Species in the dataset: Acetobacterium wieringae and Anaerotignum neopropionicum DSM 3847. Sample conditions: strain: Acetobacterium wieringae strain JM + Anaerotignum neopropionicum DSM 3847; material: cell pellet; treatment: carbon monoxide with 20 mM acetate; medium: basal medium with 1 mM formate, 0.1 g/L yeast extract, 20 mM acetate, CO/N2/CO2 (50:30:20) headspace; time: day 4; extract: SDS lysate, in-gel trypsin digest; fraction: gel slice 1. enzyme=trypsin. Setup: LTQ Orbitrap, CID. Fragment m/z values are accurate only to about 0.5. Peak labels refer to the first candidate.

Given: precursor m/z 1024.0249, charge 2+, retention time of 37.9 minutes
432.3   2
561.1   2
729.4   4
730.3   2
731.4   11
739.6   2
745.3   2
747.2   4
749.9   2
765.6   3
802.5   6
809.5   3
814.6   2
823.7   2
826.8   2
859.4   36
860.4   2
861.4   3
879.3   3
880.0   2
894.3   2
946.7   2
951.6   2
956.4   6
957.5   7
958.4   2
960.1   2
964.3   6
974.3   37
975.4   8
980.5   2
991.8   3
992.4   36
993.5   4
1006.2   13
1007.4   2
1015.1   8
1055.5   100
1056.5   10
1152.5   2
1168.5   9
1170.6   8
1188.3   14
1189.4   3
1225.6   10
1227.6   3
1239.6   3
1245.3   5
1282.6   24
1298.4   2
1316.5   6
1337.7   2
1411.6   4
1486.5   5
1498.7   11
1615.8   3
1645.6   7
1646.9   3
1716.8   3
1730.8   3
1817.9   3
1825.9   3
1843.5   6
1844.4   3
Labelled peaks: 561.1 y_5, 731.4 y_7, 747.2 b_7-18, 802.5 y_8, 859.4 y_9, 860.4 y_9 13C, 861.4 b_9-18, 879.3 b_9, 974.3 b_10-18, 992.4 b_10, 993.5 b_10 13C, 1015.1 prec-18^2, 1055.5 y_11, 1056.5 y_11 13C, 1168.5 y_12, 1170.6 b_12-18, 1188.3 b_12, 1189.4 b_12 13C, 1225.6 y_13, 1227.6 b_13-18, 1245.3 b_13, 1282.6 y_14, 1316.5 b_14, 1411.6 y_15, 1486.5 b_16, 1498.7 y_16, 1615.8 b_17, 1645.6 y_17, 1716.8 y_18, 1730.8 b_18, 1817.9 y_19, 1825.9 b_19-18
Shortlist:
  TQTAFSEGGLPVGAGLEDLGK | 99%
Elemental formula: C89H143N23O32
Theoretical neutral mass: 2046.0269 Da
Share of listed intensity explained: 79%
Bonds covered: 15 of 20
Residues whose order the peaks leave open: T1-Q2, P11-V12, G15-L16, L19-K21